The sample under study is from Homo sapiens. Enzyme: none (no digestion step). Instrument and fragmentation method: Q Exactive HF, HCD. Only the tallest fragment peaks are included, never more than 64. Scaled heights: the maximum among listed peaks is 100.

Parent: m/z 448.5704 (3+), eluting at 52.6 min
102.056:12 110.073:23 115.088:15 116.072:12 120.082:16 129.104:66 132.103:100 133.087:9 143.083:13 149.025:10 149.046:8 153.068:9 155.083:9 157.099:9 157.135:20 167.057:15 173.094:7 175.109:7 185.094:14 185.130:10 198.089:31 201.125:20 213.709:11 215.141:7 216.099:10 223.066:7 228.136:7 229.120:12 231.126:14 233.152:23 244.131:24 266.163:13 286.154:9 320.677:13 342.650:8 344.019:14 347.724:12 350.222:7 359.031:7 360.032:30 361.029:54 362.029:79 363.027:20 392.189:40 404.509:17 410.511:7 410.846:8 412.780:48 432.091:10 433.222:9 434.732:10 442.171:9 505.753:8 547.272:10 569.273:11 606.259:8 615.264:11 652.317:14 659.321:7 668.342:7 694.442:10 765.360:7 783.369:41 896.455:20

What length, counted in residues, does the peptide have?
Residues: 12.

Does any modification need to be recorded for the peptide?
Negative.

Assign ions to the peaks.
{"132.103": "y1 +L", "233.152": "y2 +T", "266.163": "b2 +KH", "569.273": "b5 +SSE", "668.342": "b6 +V", "783.369": "b7 +D", "392.189": "b7++", "896.455": "b8 +I", "505.753": "b9++ +N", "215.141": "y2-H2O", "765.360": "b7-H2O", "547.272": "b10-H2O++", "102.056": "immonium E", "110.073": "immonium H"}

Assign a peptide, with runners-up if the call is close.
KHSSEVDINTTL (near certain)

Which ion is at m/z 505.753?
m/z 505.753 = b9++; the first 9 residues (KHSSEVDIN), charge 2+.

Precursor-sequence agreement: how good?
Calc. m/z 448.5649, error +12.3 ppm.

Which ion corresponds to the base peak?
m/z 132.103 represents y1, namely the last residue (L), charge 1+.

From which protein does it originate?
Exportin-4 (XPO4, Q9C0E2), residues 571 to 582.